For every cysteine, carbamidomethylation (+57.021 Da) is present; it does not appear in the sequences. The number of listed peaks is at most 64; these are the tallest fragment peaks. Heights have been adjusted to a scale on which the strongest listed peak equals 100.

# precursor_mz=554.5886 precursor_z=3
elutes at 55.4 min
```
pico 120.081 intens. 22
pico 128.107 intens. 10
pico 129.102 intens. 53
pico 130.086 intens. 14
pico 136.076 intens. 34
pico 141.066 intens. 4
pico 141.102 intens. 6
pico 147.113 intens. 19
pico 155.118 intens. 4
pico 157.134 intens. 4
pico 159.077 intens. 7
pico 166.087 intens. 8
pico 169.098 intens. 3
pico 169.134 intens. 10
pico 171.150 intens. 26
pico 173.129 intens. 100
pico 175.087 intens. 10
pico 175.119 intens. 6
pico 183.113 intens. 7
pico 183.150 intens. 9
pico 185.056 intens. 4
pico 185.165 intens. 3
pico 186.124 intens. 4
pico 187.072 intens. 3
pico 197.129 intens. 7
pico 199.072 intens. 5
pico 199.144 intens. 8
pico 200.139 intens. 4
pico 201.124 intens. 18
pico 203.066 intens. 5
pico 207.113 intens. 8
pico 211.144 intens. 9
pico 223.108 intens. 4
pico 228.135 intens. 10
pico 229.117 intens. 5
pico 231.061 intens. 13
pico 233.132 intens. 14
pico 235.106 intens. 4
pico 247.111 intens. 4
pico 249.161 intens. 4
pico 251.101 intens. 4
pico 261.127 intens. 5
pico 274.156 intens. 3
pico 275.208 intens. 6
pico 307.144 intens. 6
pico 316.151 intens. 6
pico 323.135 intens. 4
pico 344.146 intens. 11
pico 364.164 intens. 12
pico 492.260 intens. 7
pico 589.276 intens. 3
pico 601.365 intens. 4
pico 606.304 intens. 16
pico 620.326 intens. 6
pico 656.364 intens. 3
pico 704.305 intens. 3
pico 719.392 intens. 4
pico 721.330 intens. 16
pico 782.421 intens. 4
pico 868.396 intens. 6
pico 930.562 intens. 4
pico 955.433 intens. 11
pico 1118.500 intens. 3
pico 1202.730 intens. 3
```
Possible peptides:
- SIDDLYSFDNKGCK | confident
PTMs: only the fixed ones | Monoisotopic mass: 1660.7403 Da | Share of listed intensity explained: 64% | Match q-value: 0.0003 | Protein match: Glycine cleavage system P protein, subunit 1 (gcvP1, Q73M84) | Location: 23-36 | Observed mass: 1660.744 Da | Residues the ladder does not order: S1-I2, D4-L5
Fragment ions:
```
pico 120.081 intens. 22 Imm-F
pico 128.107 intens. 10 n/a
pico 129.102 intens. 53 y1-H2O
pico 130.086 intens. 14 y1-NH3
pico 136.076 intens. 34 Imm-Y
pico 141.066 intens. 4 n/a
pico 141.102 intens. 6 n/a
pico 147.113 intens. 19 y1
pico 155.118 intens. 4 n/a
pico 157.134 intens. 4 n/a
pico 159.077 intens. 7 n/a
pico 166.087 intens. 8 n/a
pico 169.098 intens. 3 n/a
pico 169.134 intens. 10 n/a
pico 171.150 intens. 26 n/a
pico 173.129 intens. 100 a2
pico 175.087 intens. 10 n/a
pico 175.119 intens. 6 n/a
pico 183.113 intens. 7 b2-H2O
pico 183.150 intens. 9 n/a
pico 185.056 intens. 4 n/a
pico 185.165 intens. 3 n/a
pico 186.124 intens. 4 internal KG
pico 187.072 intens. 3 n/a
pico 197.129 intens. 7 n/a
pico 199.072 intens. 5 n/a
pico 199.144 intens. 8 n/a
pico 200.139 intens. 4 n/a
pico 201.124 intens. 18 b2
pico 203.066 intens. 5 internal DD-CO
pico 207.113 intens. 8 internal SF-CO
pico 211.144 intens. 9 n/a
pico 223.108 intens. 4 internal YS-CO
pico 228.135 intens. 10 n/a
pico 229.117 intens. 5 internal ID
pico 231.061 intens. 13 internal DD
pico 233.132 intens. 14 n/a
pico 235.106 intens. 4 internal SF
pico 247.111 intens. 4 n/a
pico 249.161 intens. 4 n/a
pico 251.101 intens. 4 internal YS
pico 261.127 intens. 5 n/a
pico 274.156 intens. 3 n/a
pico 275.208 intens. 6 n/a
pico 307.144 intens. 6 y2
pico 316.151 intens. 6 b3
pico 323.135 intens. 4 n/a
pico 344.146 intens. 11 internal IDD
pico 364.164 intens. 12 y3
pico 492.260 intens. 7 y4
pico 589.276 intens. 3 y5-NH3
pico 601.365 intens. 4 n/a
pico 606.304 intens. 16 y5
pico 620.326 intens. 6 n/a
pico 656.364 intens. 3 n/a
pico 704.305 intens. 3 y6-NH3
pico 719.392 intens. 4 n/a
pico 721.330 intens. 16 y6
pico 782.421 intens. 4 n/a
pico 868.396 intens. 6 y7
pico 930.562 intens. 4 n/a
pico 955.433 intens. 11 y8
pico 1118.500 intens. 3 y9
pico 1202.730 intens. 3 n/a
```

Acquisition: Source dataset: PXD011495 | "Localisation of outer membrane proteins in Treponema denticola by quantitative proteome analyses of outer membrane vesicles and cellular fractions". Source species: Treponema denticola ATCC 35405. Conditions of this sample: strain: ATCC 35405. Digestion protease: trypsin. Run on Q Exactive, fragmented with HCD.